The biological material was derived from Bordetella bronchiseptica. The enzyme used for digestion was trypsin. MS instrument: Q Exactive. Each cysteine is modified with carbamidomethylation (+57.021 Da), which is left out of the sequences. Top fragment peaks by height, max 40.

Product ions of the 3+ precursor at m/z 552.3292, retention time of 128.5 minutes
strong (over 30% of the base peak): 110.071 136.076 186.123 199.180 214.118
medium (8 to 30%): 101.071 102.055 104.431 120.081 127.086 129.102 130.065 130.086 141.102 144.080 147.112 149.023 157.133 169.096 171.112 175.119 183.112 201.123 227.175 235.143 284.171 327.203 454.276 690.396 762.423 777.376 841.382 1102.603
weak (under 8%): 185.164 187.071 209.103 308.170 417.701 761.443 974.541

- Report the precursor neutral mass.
  1653.966 Da = 3 × (m/z − 1.00728).

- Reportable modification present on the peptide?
  No reportable modification.

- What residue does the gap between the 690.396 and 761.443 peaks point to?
  Gap 71.047: alanine (A), residue mass 71.037.

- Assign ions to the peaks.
  147.112 (y1 +K) | 284.171 (y2 +H) | 454.276 (y4 +VA) | 690.396 (y6 +HV) | 761.443 (y7 +A) | 974.541 (y10 +GGV) | 1102.603 (y12 +GA) | 214.118 (b2 +NV) | 327.203 (b3 +L) | 129.102 (y1-H2O) | 130.086 (y1-NH3) | 186.123 (a2) | 171.112 (int(IG)) | 199.180 (int(LI-CO)) | 209.103 (int(AH)) | 227.175 (int(LI)) | 308.170 (int(VAH)) | 110.071 (immonium H)

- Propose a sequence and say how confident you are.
  NVLIIGAGGVAHVVAHK
Est. probability: 0.99
Could also be: -

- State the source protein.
  Saccharopine dehydrogenase (L490_3943, A0ABR4RAM7), residues 4 to 20.

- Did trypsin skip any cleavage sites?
  No missed cleavages.